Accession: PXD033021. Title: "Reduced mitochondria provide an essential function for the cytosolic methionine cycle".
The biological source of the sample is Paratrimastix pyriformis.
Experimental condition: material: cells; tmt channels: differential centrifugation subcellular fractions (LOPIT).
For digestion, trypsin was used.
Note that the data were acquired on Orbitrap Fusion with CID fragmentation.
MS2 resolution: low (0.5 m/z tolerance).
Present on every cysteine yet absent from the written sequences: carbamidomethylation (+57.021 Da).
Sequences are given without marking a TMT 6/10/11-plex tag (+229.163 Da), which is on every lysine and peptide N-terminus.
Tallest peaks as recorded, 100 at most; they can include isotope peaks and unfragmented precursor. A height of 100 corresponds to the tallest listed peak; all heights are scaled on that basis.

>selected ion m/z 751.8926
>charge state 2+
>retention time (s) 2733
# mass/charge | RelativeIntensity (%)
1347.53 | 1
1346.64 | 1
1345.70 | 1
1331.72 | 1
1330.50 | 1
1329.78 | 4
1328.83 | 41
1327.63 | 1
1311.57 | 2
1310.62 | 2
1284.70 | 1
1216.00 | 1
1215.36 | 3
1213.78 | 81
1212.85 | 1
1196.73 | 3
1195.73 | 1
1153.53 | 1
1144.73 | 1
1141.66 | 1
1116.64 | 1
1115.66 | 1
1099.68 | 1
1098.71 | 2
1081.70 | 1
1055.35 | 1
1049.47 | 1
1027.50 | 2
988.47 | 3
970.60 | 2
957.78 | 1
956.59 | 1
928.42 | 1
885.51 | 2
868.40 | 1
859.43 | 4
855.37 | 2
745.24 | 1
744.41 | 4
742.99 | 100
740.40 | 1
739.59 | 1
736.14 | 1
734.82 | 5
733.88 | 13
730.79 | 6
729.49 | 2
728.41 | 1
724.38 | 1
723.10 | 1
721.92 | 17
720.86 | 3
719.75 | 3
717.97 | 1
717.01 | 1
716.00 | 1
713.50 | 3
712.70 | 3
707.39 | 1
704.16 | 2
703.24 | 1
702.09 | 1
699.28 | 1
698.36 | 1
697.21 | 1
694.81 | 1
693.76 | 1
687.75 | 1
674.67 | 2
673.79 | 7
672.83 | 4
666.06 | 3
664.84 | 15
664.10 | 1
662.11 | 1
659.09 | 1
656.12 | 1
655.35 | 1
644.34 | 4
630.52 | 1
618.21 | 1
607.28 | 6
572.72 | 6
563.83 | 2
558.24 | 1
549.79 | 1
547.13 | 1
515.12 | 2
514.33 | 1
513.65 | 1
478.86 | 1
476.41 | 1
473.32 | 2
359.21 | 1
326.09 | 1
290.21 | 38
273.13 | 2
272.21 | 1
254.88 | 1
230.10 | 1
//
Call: ERELQAAADDR 0.99
Error: +1.2 ppm
Bonds covered: 6 of 10
From protein: Serine/threonine protein kinase (PAPYR_6468, A0ABQ8UIB9)
Protein positions: 252-262
Taxon: Paratrimastix pyriformis
Observed mass: 1501.771 Da
Stretches of unproven order: L4-A8
Assigned peaks: 290.21 y(2) | 859.43 y(8) | 988.47 y(9) | 572.72 y(10)++ | 644.34 b(3) | 1098.71 b(8) | 1213.78 b(9) | 1328.83 b(10) | 664.84 b(10)++ | 1196.73 b(9)-NH3 | 729.49 a(4) | 742.99 parent-H2O++ | 1099.68 b(8) isotope | 1329.78 b(10) isotope